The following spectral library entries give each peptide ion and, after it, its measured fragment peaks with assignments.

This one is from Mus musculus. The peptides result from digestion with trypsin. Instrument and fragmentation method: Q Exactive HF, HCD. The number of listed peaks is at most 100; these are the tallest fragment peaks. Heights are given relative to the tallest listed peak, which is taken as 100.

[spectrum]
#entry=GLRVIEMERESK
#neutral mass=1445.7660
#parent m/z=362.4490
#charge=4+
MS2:
| 101.07 | 5 |
| 102.06 | 27 | imm(E)
| 104.05 | 17 | imm(M)
| 110.07 | 15 |
| 112.09 | 8 | imm(R-17)
| 115.09 | 9 |
| 120.08 | 61 |
| 129.10 | 71 | y(1)-18
| 130.09 | 34 | y(1)-17
| 136.08 | 14 |
| 143.12 | 64 | a(2)
| 146.12 | 10 |
| 147.11 | 41 | y(1)
| 152.07 | 60 |
| 157.11 | 6 |
| 157.13 | 5 |
| 163.12 | 5 |
| 164.11 | 12 | b(3)^2
| 167.08 | 16 |
| 171.11 | 14 | b(2)
| 175.12 | 5 |
| 185.09 | 12 |
| 185.17 | 11 |
| 196.14 | 5 |
| 197.13 | 9 |
| 198.14 | 5 |
| 199.65 | 22 |
| 201.12 | 9 |
| 211.18 | 7 |
| 215.14 | 9 |
| 216.13 | 9 | y(2)-18
| 217.24 | 6 |
| 217.27 | 41 |
| 220.13 | 8 |
| 226.12 | 10 |
| 227.68 | 8 |
| 228.18 | 12 |
| 233.10 | 15 |
| 234.14 | 39 | y(2)
| 244.13 | 7 |
| 251.05 | 10 |
| 253.17 | 8 |
| 256.19 | 100 |
| 260.15 | 5 | y(4)^2
| 260.20 | 5 |
| 261.16 | 20 |
| 265.15 | 74 |
| 269.12 | 6 |
| 270.19 | 8 | b(5)^2
| 273.20 | 11 |
| 276.17 | 9 |
| 288.03 | 5 |
| 293.15 | 5 |
| 299.22 | 5 | a(3)
| 301.33 | 15 |
| 320.18 | 10 |
| 325.16 | 6 |
| 327.21 | 78 | b(3)
| 341.26 | 24 |
| 368.20 | 8 |
| 369.26 | 11 | int LRV
| 374.24 | 6 |
| 390.19 | 29 | y(6)^2
| 398.29 | 26 | a(4)
| 420.22 | 15 |
| 426.23 | 17 | y(10)^3
| 426.28 | 48 | b(4)
| 426.56 | 19 | y(10)^3 13C
| 431.26 | 61 |
| 432.25 | 21 |
| 445.71 | 45 | y(7)-18^2
| 454.71 | 27 | y(7)^2
| 470.78 | 12 |
| 479.88 | 6 |
| 508.27 | 8 |
| 511.25 | 5 | y(8)^2
| 519.29 | 12 | y(4)
| 528.22 | 6 |
| 539.37 | 12 | b(5)
| 543.30 | 6 |
| 544.34 | 20 |
| 546.24 | 13 | int EMER
| 551.79 | 7 | y(9)-18^2
| 565.79 | 7 |
| 574.79 | 6 |
| 575.29 | 6 |
| 577.28 | 6 |
| 629.27 | 7 |
| 630.32 | 10 | y(5)-18
| 631.32 | 10 |
| 647.28 | 6 |
| 648.33 | 25 | y(5)
| 651.28 | 9 |
| 657.27 | 11 |
| 675.28 | 7 |
| 716.30 | 8 |
| 744.29 | 8 |
| 762.32 | 12 |
| 779.37 | 19 | y(6)
| 908.41 | 7 | y(7)
Confidence in the match: confident

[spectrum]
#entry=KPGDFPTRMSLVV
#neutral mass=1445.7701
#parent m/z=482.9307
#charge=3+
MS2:
| 101.11 | 7 | a(1)
| 103.02 | 5 |
| 104.05 | 3 | imm(M)
| 110.07 | 6 |
| 118.09 | 100 | y(1)
| 119.00 | 4 |
| 120.08 | 28 | imm(F)
| 121.03 | 5 |
| 129.10 | 36 |
| 130.06 | 4 |
| 130.09 | 10 |
| 136.08 | 10 |
| 147.11 | 20 |
| 155.08 | 3 |
| 159.09 | 7 |
| 170.06 | 5 |
| 171.11 | 3 |
| 173.13 | 4 |
| 183.15 | 5 |
| 185.17 | 5 |
| 197.13 | 4 |
| 199.18 | 21 |
| 201.11 | 27 |
| 201.12 | 4 |
| 209.07 | 5 |
| 215.14 | 4 |
| 216.73 | 20 |
| 216.76 | 25 |
| 217.15 | 10 | y(2)
| 225.06 | 17 |
| 226.15 | 16 | b(2)
| 227.18 | 6 |
| 234.15 | 6 |
| 244.16 | 27 |
| 270.11 | 8 | int PGD
| 289.13 | 4 |
| 301.34 | 13 |
| 398.20 | 9 | b(4)
| 398.26 | 4 |
| 417.18 | 5 | int PGDF
| 434.77 | 7 |
| 450.74 | 3 |
| 467.26 | 8 |
| 495.23 | 7 |
| 498.82 | 12 |
| 516.27 | 4 |
| 523.80 | 13 |
| 536.77 | 5 |
| 537.78 | 7 |
| 541.27 | 3 |
| 541.76 | 3 |
| 544.28 | 4 |
| 545.27 | 10 | b(5)
| 550.27 | 14 | b(10)-18^2
| 550.77 | 16 | b(10)-17^2
| 559.28 | 57 | b(10)^2
| 587.31 | 5 |
| 591.29 | 4 |
| 592.82 | 13 |
| 593.31 | 16 |
| 594.37 | 5 |
| 601.32 | 4 |
| 601.82 | 77 |
| 605.30 | 4 |
| 606.81 | 21 | b(11)-18^2
| 615.33 | 3 |
| 615.82 | 76 | b(11)^2
| 631.30 | 7 |
| 642.35 | 6 |
| 651.35 | 16 |
| 651.86 | 17 |
| 656.84 | 6 | b(12)-17^2
| 665.35 | 22 | b(12)^2
| 686.36 | 4 |
| 690.36 | 4 |
| 704.37 | 7 |
| 720.35 | 4 |
| 738.41 | 18 |
| 739.39 | 8 |
| 775.44 | 4 |
| 786.43 | 3 |
| 803.44 | 15 |
| 805.44 | 8 |
| 833.43 | 9 |
| 932.50 | 4 |
| 977.49 | 5 |
| 989.44 | 7 |
| 1005.49 | 4 |
| 1006.48 | 6 |
| 1074.53 | 10 |
| 1075.56 | 4 |
| 1076.55 | 5 |
| 1102.54 | 14 |
| 1117.54 | 4 | b(10)
| 1173.59 | 9 |
| 1174.63 | 5 |
| 1201.60 | 9 |
| 1202.61 | 10 |
| 1230.62 | 10 | b(11)
| 1496.47 | 4 |
Confidence in the match: confident